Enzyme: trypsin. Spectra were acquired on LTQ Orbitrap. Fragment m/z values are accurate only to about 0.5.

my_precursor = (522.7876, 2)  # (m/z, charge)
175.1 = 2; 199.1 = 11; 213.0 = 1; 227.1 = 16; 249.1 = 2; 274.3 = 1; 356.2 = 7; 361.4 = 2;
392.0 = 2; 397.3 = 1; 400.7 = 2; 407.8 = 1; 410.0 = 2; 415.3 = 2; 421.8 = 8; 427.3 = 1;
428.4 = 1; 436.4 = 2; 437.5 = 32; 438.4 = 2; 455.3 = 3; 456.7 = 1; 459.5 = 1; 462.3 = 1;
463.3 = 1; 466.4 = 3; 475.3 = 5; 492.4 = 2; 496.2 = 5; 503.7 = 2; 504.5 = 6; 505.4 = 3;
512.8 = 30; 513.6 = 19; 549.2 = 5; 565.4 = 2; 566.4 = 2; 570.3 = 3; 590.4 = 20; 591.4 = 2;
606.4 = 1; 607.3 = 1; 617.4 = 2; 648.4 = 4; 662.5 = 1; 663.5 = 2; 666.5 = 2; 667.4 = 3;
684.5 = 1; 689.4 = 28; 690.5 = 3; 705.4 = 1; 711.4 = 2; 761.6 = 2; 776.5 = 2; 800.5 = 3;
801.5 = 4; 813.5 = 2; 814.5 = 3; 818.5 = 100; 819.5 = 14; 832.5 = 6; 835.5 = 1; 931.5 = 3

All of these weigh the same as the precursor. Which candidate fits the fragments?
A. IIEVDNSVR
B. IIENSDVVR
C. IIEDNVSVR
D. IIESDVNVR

A fits best.

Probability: 0.99
Annotation: y7 = 818.5 | y6 = 689.4 | y5 = 590.4 | b2 = 227.1 | y7 isotope = 819.5 | a2 = 199.1 | b3 = 356.2 | y4 = 475.3 | y7-NH3 = 801.5 | b4 = 455.3 | y7-H2O = 800.5 | y8++ = 466.4 | b6-NH3 = 667.4 | y6 isotope = 690.5 | y8 = 931.5 | b5 = 570.3 | y3 = 361.4 | b6-H2O = 666.5 | y5 isotope = 591.4